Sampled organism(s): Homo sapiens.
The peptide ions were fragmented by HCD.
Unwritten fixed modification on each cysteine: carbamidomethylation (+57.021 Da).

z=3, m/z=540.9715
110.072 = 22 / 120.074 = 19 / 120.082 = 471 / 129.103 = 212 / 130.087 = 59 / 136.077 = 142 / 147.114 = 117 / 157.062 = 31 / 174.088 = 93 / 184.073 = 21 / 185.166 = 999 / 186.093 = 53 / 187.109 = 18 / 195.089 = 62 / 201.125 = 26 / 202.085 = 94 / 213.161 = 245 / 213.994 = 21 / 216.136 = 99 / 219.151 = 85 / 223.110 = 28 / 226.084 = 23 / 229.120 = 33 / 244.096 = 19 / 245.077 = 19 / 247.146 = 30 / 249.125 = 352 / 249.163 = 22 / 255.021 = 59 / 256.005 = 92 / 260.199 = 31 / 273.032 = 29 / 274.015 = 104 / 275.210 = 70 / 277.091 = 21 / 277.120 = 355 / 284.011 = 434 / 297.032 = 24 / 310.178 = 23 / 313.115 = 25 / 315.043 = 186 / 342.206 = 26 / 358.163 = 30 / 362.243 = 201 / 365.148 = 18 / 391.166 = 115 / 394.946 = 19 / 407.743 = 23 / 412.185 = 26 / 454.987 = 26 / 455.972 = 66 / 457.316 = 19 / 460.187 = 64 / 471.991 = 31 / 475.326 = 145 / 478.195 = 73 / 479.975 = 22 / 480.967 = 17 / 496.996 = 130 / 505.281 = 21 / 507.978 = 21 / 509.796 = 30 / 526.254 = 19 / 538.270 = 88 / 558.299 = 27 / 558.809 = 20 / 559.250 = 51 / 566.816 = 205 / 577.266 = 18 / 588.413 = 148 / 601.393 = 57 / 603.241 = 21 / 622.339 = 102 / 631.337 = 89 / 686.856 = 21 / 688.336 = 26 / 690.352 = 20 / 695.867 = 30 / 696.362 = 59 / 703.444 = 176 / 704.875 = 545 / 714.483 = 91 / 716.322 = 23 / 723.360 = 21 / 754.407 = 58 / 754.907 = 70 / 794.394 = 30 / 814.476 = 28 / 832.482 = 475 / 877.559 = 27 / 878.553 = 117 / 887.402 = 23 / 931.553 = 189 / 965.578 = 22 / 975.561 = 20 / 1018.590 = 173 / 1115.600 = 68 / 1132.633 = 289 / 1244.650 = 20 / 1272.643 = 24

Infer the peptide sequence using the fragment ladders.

Precursor at m/z 540.9715 and 3+, hence neutral mass 1619.893 Da.

y series read C-terminus first; origin at water plus a proton (19.018):
y1 147.114: +128.096 = K
y2 275.210: +128.096 = K
y3 362.243: +87.033 = S
y4 475.326: +113.083 = L/I
y5 588.413: +113.087 = L/I
y6 703.444: +115.031 = D
y7 832.482: +129.038 = E
y8 931.553: +99.071 = V
y9 1018.590: +87.037 = S
y10 1132.633: +114.043 = N
From the end of the y ladder to the whole peptide (MH+): 488.27 = a stretch of undetermined residues

Starting from a proton (1.007), the b series reads from the N-terminus:
b2 213.161: +212.154 = a gap that may be L/I + V (this step gives no order)
b? 690.352: +477.191 = a stretch of undetermined residues

Between the cleavages of b 213.161 and y 1132.633, by the precursor mass: 276.11 = a gap that may be E + F (this step gives no order)

The steps fix [212.154][276.11]NSVEDLLSKK, where a mass stands for residues that they leave open. Leu and Ile weigh the same, so both are written L.

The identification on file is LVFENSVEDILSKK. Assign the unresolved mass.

LV accounts for the 212.154 gap (calc. 212.152).
FE accounts for the 276.11 gap (calc. 276.111).
Whole peptide: calculated 1619.877 Da, measured 1619.893.

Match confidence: 0.99
Peak labels:
120.082 → immonium F
129.103 → y_1-H2O
130.087 → y_1-NH3
147.114 → y_1
174.088 → int(NS-CO)
184.073 → int(NS-H2O)
185.166 → a_2
187.109 → int(SV)
201.125 → int(LS)
202.085 → int(NS)
213.161 → b_2
216.136 → int(SK)
219.151 → int(VF-CO)
226.084 → int(EN-H2O)
229.120 → int(VE)
244.096 → int(EN)
245.077 → int(ED)
247.146 → int(VF)
249.125 → int(FE-CO)
275.210 → y_2
277.120 → int(FE)
342.206 → int(DIL)
358.163 → int(EDI)
362.243 → y_3
391.166 → int(FEN)
407.743 → y_7-H2O(2+)
457.316 → y_4-H2O
475.326 → y_4
478.195 → int(FENS)
509.796 → y_9(2+)
558.299 → y_10-NH3(2+)
566.816 → y_10(2+)
588.413 → y_5
622.339 → y_11-H2O(2+)
631.337 → y_11(2+)
690.352 → b_6
695.867 → y_12-H2O(2+)
696.362 → y_12-NH3(2+)
703.444 → y_6
704.875 → y_12(2+)
754.407 → y_13(2+)
754.907 → y_13(2+)+i
814.476 → y_7-H2O
832.482 → y_7
931.553 → y_8
1018.590 → y_9
1115.600 → y_10-NH3
1132.633 → y_10
1244.650 → y_11-NH3